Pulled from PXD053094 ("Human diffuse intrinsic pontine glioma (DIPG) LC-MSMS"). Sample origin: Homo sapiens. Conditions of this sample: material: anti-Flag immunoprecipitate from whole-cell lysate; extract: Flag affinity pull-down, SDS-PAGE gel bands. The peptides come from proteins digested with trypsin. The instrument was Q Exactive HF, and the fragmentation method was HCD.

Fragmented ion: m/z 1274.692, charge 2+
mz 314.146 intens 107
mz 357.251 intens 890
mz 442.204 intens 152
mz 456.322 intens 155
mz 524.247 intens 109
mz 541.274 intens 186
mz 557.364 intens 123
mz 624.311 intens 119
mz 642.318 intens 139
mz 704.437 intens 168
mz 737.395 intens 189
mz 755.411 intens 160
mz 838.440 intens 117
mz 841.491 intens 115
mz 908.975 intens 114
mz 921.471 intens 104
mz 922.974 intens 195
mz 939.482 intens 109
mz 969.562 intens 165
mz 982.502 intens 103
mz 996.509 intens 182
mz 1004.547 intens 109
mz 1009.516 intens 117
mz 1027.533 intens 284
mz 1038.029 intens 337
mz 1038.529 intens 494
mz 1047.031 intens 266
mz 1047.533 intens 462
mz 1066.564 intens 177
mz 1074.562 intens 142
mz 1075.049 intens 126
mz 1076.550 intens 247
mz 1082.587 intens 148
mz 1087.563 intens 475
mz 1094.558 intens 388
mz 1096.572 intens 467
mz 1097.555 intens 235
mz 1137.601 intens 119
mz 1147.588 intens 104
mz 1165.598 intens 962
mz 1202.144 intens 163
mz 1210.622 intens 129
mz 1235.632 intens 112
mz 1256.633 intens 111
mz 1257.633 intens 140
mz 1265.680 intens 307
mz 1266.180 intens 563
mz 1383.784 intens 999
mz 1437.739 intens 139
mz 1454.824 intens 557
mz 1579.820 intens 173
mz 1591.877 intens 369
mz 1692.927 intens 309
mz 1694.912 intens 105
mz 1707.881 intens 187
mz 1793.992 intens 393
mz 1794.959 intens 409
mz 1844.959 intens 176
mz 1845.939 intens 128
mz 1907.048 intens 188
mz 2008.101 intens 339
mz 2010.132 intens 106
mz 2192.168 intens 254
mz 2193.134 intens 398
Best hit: AGGQQVTLTTHAPFGLGAHFTVPLK
Probability: 0.99
Modified residues: none; Molecular formula: C117H182N32O32; Cleavages seen: 15 of 24; Species: Homo sapiens; Precursor neutral mass: 2547.369 Da
Labelled peaks: 314.15 b4; 357.25 y3; 442.20 b5; 456.32 y4; 524.25 b6-NH3; 541.27 b6; 557.36 y5; 624.31 b7-H2O; 642.32 b7; 704.44 y6; 737.40 b8-H2O; 755.41 b8; 838.44 b9-H2O; 841.49 y7; 922.97 b19^2; 939.48 b10-H2O; 969.56 y9; 996.51 b20^2; 1004.55 y19^2; 1038.03 b21-H2O^2; 1038.53 b21-NH3^2; 1047.03 b21^2; 1047.53 b21^2+i; 1066.56 a11; 1076.55 b11-H2O; 1087.56 b22-H2O^2; 1094.56 b11; 1096.57 b22^2; 1137.60 a12; 1147.59 b12-H2O; 1165.60 b12; 1202.14 y23-NH3^2; 1265.68 p-H2O^2; 1266.18 p-NH3^2; 1383.78 y13; 1454.82 y14; 1579.82 b16; 1591.88 y15; 1692.93 y16; 1707.88 b18; 1793.99 y17; 1844.96 b19; 1907.05 y18; 2008.10 y19; 2192.17 b22